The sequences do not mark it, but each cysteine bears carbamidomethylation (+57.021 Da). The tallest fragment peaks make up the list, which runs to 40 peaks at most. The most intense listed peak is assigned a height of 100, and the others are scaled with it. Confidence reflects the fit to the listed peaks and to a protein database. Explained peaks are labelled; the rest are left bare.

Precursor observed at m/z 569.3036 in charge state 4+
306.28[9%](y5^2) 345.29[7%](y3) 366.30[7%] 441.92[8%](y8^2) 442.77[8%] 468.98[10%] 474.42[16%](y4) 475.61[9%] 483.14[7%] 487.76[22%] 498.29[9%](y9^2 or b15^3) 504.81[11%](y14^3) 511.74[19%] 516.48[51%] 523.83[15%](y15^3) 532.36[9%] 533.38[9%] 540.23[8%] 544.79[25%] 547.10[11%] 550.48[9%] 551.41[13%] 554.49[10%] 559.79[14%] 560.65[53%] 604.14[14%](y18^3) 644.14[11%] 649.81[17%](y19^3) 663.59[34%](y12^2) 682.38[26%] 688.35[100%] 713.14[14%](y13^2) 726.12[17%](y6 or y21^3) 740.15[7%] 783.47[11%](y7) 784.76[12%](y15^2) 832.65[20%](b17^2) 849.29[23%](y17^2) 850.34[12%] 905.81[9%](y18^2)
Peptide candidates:
  VIDHIGAGSVSDKLVGDHEAVR, probability 99%
Intensity explained: 35% | Bond coverage: 12 of 21 | Protein match: Molybdopterin molybdenumtransferase (moeA, P65407) | Species: Staphylococcus aureus | Measured neutral mass: 2273.185 Da | Residues the ladder does not order: V1-D3, G6-A7, S11-L14, G16-D17, A20-R22

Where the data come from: Biological source: Staphylococcus aureus subsp. aureus str. Newman. Conditions of this sample: strain: Newman; material: cells; medium: chemically defined medium without methionine; treatment: methionine addition after methionine deprivation; dose: 10 mM methionine; time: 60 min after methionine addition; method: Orbitrap Elite, label-free. Enzymatic digestion was performed using trypsin. Frag. method: CID. Fragment tolerance: 0.5 m/z.